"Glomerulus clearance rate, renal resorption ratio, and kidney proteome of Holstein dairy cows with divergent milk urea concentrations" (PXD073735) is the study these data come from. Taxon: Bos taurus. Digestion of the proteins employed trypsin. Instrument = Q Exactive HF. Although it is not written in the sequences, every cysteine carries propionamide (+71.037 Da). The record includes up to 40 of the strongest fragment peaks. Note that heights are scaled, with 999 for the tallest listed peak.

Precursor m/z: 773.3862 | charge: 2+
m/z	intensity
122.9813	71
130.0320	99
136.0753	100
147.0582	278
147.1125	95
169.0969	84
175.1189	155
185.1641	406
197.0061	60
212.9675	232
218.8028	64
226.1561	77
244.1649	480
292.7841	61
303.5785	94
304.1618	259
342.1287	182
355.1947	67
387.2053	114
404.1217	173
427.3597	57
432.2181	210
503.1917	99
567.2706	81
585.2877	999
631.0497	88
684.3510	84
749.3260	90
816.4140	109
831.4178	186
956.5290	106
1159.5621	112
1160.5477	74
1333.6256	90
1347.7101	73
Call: VLCGGDVFVPEDPK
Match confidence: 99%
Competing matches: n/a
Monoisotopic mass: 1544.7545 Da | Mass error: +2.2 ppm | Intensity explained: 53% | Bonds covered: 6 of 13 | From protein: 4-trimethylaminobutyraldehyde dehydrogenase (ALDH9A1, Q2KJH9) | Location: 353-366 | Protein's organism: Bos taurus | Order not shown by the fragments: V1-C3, G4-V7, P10-D12
Peaks accounted for: 147.1125 is y1; 185.1641 is a2; 226.1561 is y2-H2O; 244.1649 is y2; 342.1287 is internal PED; 387.2053 is b3; 404.1217 is internal CGGD; 567.2706 is y5-H2O; 585.2877 is y5; 684.3510 is y6; 831.4178 is y7; 1159.5621 is y11